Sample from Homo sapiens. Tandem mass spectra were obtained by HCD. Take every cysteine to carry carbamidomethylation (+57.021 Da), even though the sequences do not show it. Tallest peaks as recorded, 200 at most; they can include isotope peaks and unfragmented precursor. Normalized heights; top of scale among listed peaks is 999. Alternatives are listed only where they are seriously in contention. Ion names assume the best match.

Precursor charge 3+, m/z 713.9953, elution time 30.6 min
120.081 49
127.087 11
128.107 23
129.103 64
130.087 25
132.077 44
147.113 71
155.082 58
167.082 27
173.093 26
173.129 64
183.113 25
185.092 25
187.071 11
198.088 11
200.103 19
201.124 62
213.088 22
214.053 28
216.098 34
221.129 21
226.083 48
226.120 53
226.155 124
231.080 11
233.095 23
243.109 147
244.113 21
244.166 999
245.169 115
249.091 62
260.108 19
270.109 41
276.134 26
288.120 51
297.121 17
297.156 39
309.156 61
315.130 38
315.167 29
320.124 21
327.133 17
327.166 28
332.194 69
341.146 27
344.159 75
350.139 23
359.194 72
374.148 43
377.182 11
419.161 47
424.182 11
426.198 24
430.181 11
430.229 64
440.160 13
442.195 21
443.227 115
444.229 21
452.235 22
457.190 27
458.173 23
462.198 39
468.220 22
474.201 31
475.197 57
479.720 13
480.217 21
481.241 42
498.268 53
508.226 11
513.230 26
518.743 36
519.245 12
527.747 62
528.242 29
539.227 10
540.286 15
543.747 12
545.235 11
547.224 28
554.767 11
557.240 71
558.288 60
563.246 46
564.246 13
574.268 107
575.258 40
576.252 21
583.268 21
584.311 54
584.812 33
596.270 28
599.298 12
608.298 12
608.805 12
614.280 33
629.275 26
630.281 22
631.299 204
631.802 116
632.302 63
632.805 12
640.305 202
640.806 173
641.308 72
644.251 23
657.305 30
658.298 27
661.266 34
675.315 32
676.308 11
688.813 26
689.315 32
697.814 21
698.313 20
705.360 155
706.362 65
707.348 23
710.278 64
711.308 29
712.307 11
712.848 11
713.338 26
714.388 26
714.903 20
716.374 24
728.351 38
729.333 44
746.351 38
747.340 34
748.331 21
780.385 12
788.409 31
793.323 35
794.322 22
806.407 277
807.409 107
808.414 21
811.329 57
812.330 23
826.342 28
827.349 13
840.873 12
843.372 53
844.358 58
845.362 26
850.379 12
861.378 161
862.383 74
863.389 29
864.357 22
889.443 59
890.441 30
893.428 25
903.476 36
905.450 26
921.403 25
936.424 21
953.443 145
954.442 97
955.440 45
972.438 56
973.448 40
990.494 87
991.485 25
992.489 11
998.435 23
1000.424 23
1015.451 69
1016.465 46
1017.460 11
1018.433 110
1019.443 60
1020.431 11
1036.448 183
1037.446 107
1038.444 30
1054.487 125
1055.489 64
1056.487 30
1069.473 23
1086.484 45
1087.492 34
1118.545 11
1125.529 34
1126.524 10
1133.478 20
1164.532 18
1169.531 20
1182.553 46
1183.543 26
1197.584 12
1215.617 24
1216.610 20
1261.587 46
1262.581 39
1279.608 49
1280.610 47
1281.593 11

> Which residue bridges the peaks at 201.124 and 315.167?
That is a gap of 114.043, so it matches asparagine (N) (residue mass 114.043).

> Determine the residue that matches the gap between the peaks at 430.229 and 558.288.
Observed difference: 128.059. Matching residue: glutamine (Q). Residue mass: 128.059.

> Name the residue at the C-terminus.
Lysine, K.

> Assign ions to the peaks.
147.11 is y1 +K | 244.17 is y2 +P | 359.19 is y3 +D | 430.23 is y4 +A | 558.29 is y5 +Q | 705.36 is y6 +F | 806.41 is y7 +T | 953.44 is y8 +M(ox) | 1054.49 is y9 +T | 527.75 is y9(2+) | 1125.53 is y10 +A | 1182.55 is y11 +G | 1279.61 is y12 +P | 640.31 is y12(2+) | 697.81 is y13(2+) +D | 201.12 is b2 +VT | 315.17 is b3 +N | 443.23 is b4 +Q | 574.27 is b5 +M | 675.32 is b6 +T | 746.35 is b7 +A | 861.38 is b8 +D | 1015.45 is b10 +PG | 1086.48 is b11 +A | 129.10 is y1-H2O | 130.09 is y1-NH3 | 226.16 is y2-H2O | 889.44 is y8-CH4SO | 936.42 is y8-NH3 | 468.22 is y8-H2O(2+) | 990.49 is y9-CH4SO | 518.74 is y9-H2O(2+) | 1118.55 is y11-CH4SO | 1164.53 is y11-H2O | 583.27 is y11-NH3(2+) | 1261.59 is y12-H2O | 631.30 is y12-H2O(2+) | 688.81 is y13-H2O(2+) | 840.87 is y16-NH3(2+) | 183.11 is b2-H2O | 297.16 is b3-H2O | 426.20 is b4-NH3 | 557.24 is b5-NH3 | 657.31 is b6-H2O | 729.33 is b7-NH3 | 843.37 is b8-H2O | 844.36 is b8-NH3 | 998.44 is b10-NH3 | 1069.47 is b11-NH3 | 1169.53 is b12-H2O | 173.13 is a2 | 127.09 is int PG-CO | 155.08 is int PG | 173.09 is int TA | 185.09 is int DP-CO | 187.07 is int AD | 198.09 is int TN-H2O | 200.10 is int QA | 213.09 is int DP | 216.10 is int TN | 226.12 is int PGA | 231.08 is int TM(ox)-H2O | 233.10 is int MT | 243.11 is int NQ | 249.09 is int TM(ox) | 260.11 is int QM | 270.11 is int DPG | 276.13 is int FQ | 288.12 is int TAD | 315.13 is int QAD | 327.17 is int PGAT | 341.15 is int ADPG | 344.16 is int TNQ | 350.14 is int TM(ox)T | 374.15 is int NQM | 377.18 is int TFQ | 419.16 is int MTAD | 462.20 is int FQAD | 474.20 is int PGATM(ox) | 475.20 is int TNQM | 120.08 is imm. F | 244.11 is int NQ isotope | 245.17 is y2 isotope | 444.23 is b4 isotope | 519.25 is y9-H2O(2+) isotope | 631.80 is y12-H2O(2+) isotope | 632.30 is y12-H2O(2+) 2nd isotope | 632.81 is y12-H2O(2+) 3rd isotope | 640.81 is y12(2+) isotope | 641.31 is y12(2+) 2nd isotope | 689.32 is y13-H2O(2+) isotope | 698.31 is y13(2+) isotope | 706.36 is y6 isotope | 807.41 is y7 isotope | 808.41 is y7 2nd isotope | 845.36 is b8-NH3 isotope | 862.38 is b8 isotope | 863.39 is b8 2nd isotope | 890.44 is y8-CH4SO isotope | 954.44 is y8 isotope | 955.44 is y8 2nd isotope | 1055.49 is y9 isotope | 1056.49 is y9 2nd isotope | 1087.49 is b11 isotope | 1126.52 is y10 isotope | 1262.58 is y12-H2O isotope | 1280.61 is y12 isotope

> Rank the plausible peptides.
* VTNQMTADPGATM(ox)TFQADPK, 0.99

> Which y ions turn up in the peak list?
y1, y2, y3, y4, y5, y6, y7, y8, y9, y10, y11, y12 and y13.